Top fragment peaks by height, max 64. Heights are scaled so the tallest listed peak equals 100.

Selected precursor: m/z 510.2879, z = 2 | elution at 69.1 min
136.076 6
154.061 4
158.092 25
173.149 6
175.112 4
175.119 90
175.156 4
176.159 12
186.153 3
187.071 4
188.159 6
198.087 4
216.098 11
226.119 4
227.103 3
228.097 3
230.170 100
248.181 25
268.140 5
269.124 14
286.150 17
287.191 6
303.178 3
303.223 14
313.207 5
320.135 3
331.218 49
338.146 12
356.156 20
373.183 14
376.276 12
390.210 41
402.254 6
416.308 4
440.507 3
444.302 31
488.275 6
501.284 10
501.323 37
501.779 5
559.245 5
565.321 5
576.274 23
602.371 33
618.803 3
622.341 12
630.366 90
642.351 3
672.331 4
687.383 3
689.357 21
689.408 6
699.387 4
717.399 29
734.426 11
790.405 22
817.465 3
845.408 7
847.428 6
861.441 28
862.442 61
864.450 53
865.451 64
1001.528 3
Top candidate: [+229.1629]-TLGESQR
How sure: almost certain
Formula: C39[13C]4H75N12[15N]O15 | Mass error: +0.2 ppm | Cleavages seen: 6 of 6 | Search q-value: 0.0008 | Source protein: SLIT-ROBO Rho GTPase-activating protein 2 (SRGAP2, O75044) | Organism: Homo sapiens | Measured neutral mass: 1018.561 Da | Stretches of unproven order: none
Annotation:
| m/z | ion |
|---|---|
| 230.17 | intact tag |
| 630.37 | b4+ |
| 175.12 | y1+ |
| 331.22 | b1+ |
| 390.21 | y3+ |
| 501.32 | b3+ |
| 602.37 | a4+ |
| 444.30 | b2+ |
| 717.40 | b5+ |
| 158.09 | y1-NH3+ |
| 576.27 | y5+ |
| 689.36 | y6+ |
| 286.15 | y2-NH3+ |
| 373.18 | y3-NH3+ |
| 303.22 | a1+ |
| 216.10 | internal SQ |
| 501.28 | prec-H2O++ |
| 689.41 | a5+ |
| 501.78 | prec-NH3++ |
| 559.25 | y5-NH3+ |
| 699.39 | b5-H2O+ |
| 198.09 | internal SQ-H2O |
| 416.31 | a2+ |
| 672.33 | y6-NH3+ |
| 187.07 | internal GE |
| 303.18 | y2+ |

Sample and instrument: Sample origin: Homo sapiens. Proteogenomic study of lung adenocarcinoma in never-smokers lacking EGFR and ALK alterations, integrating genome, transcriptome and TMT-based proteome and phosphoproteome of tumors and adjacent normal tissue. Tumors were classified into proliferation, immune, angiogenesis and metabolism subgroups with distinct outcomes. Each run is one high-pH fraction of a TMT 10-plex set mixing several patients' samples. Sample conditions: material: lung tissue; clinical group: never-smoker lung adenocarcinoma without EGFR or ALK alteration; extract: tryptic peptides, high-pH reversed-phase fraction, global proteome; fraction: 5. The peptides result from digestion with trypsin. Tandem mass spectra were obtained on Q Exactive by means of HCD fragmentation.